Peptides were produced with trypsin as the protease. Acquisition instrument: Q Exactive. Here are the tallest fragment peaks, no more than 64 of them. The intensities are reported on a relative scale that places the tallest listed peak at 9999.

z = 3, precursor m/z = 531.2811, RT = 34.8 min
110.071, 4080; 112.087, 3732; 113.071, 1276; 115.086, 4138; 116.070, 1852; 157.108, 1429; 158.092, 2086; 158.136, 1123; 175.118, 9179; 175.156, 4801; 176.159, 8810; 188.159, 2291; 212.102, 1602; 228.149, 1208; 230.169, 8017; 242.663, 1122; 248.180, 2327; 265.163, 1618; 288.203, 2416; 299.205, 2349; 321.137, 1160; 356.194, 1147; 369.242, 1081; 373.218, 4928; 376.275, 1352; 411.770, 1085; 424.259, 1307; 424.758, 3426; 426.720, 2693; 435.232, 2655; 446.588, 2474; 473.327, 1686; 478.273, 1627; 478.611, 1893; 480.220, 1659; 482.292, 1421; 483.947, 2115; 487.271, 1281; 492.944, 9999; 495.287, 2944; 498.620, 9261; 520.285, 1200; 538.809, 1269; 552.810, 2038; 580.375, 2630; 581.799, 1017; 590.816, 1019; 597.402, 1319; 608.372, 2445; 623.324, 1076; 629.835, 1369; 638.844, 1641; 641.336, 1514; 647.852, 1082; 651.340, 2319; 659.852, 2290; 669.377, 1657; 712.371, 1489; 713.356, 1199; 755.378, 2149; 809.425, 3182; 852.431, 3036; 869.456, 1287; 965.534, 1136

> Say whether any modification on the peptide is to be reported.
Yes: a TMT 6/10/11-plex tag on the N-terminus and phosphorylation on S1.

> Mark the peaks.
imm(R-NH3) = 112.09, y1-H2O+ = 157.11, y1-NH3+ = 158.09, y1+ = 175.12, b2-H3PO4++ = 228.15, tag ion = 230.17, y4++ = 265.16, y3-NH3+ = 356.19, y3+ = 373.22, y7-NH3++ = 426.72, y7++ = 435.23, precursor-H3PO4+++ = 498.62, y9++ = 520.29, y5-NH3+ = 641.34, y6-NH3+ = 755.38, y7-NH3+ = 852.43, y7+ = 869.46, b7-H3PO4+ = 965.53

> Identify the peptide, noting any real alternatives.
(+229.16)-S(+79.97)RGIPNERPTR - high, 99%

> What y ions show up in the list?
y1, y3, y4, y7 and y9.

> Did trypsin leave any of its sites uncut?
No cut occurred after R2, so the count is 1.

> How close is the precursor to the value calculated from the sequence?
The deviation from the calculated m/z of 531.2804 is +1.3 ppm.